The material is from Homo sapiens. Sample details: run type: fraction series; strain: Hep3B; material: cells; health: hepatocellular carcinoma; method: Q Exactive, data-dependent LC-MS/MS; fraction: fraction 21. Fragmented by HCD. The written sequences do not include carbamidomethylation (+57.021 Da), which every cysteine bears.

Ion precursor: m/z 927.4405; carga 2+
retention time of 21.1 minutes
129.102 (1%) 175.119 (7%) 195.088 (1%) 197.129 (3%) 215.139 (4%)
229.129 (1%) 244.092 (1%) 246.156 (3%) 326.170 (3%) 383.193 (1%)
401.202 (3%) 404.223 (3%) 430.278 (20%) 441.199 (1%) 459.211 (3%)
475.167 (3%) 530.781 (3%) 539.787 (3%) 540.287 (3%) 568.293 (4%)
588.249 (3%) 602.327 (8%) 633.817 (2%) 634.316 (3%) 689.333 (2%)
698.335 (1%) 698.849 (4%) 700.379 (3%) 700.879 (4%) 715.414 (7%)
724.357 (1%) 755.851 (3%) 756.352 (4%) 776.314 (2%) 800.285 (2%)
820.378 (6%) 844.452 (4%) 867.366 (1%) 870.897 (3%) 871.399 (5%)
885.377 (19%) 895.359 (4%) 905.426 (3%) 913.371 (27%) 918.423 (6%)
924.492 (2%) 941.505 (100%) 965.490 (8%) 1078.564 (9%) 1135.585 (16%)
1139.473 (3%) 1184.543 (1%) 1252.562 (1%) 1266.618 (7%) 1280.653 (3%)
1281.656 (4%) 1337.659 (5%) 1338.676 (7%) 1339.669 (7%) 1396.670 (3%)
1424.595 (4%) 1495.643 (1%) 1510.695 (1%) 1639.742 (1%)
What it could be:
1. LTEDEMGHPEIGDAIAR	high
PTMs: none | Calculated mass: 1852.8625 Da | Precursor error: +2.1 ppm | Bond coverage: 15 of 16 | Species: Homo sapiens | Measured neutral mass: 1852.866 Da
Fragment assignments:
y1: 175.12
y2: 246.16
y4: 430.28
y6: 602.33
y7: 715.41
y8: 844.45
y9: 941.51
y10: 1078.56
y10²⁺: 539.79
y11: 1135.59
y11²⁺: 568.29
y12: 1266.62
y12²⁺: 633.82
y13²⁺: 698.34
y14: 1510.70
y14²⁺: 755.85
y15: 1639.74
y15²⁺: 820.38
y16²⁺: 870.90
b2: 215.14
b4: 459.21
b5: 588.25
b7: 776.31
b8: 913.37
b10: 1139.47
b11: 1252.56
b13: 1424.60
b14: 1495.64
y2-NH3: 229.13
y10-H2O²⁺: 530.78
y13-H2O²⁺: 689.33
b2-H2O: 197.13
b3-H2O: 326.17
b4-H2O: 441.20
b8-H2O: 895.36
a8: 885.38
parent-H2O²⁺: 918.42
GH internal: 195.09
GDA internal: 244.09
TEDE internal: 475.17
y10²⁺ isotope: 540.29
y12²⁺ isotope: 634.32
y14²⁺ isotope: 756.35
y16²⁺ isotope: 871.40